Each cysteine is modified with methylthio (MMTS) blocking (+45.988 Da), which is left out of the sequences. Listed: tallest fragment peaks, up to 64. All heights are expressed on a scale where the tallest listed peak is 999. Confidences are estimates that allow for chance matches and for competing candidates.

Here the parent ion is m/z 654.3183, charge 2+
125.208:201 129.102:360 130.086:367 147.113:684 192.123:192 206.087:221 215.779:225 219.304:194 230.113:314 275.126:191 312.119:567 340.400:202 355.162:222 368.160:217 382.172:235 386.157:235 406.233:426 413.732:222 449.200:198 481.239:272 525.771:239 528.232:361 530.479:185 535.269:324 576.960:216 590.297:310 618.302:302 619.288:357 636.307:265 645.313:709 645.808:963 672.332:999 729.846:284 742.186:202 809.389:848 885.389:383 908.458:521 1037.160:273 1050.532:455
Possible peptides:
1. QEAAVHHETSAK - very strong, 99%
Modifications: none; Elemental formula: C54H86N18O20; Monoisotopic mass: 1306.6266 Da; Bonds covered: 8 of 11; Observed mass: 1306.622 Da
What each peak is: 672.332 = y6, 645.808 = prec-17(2+), 809.389 = y7, 645.313 = prec-18(2+), 147.113 = y1, 312.119 = b3-17, 908.458 = y8, 1050.532 = y10, 406.233 = y4, 885.389 = b8-17, 130.086 = y1-17, 129.102 = y1-18, 619.288 = b6-17, 535.269 = y5, 230.113 = a2, 590.297 = y11(2+), 618.302 = b6-18, 481.239 = b5-18, 636.307 = b6, 525.771 = y10(2+), 382.172 = b4-18, 275.126 = HH internal

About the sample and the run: The sample is from Marchantia polymorpha. The proteins underwent trypsin digestion. How were the spectra acquired? On Orbitrap Exploris 480, using HCD.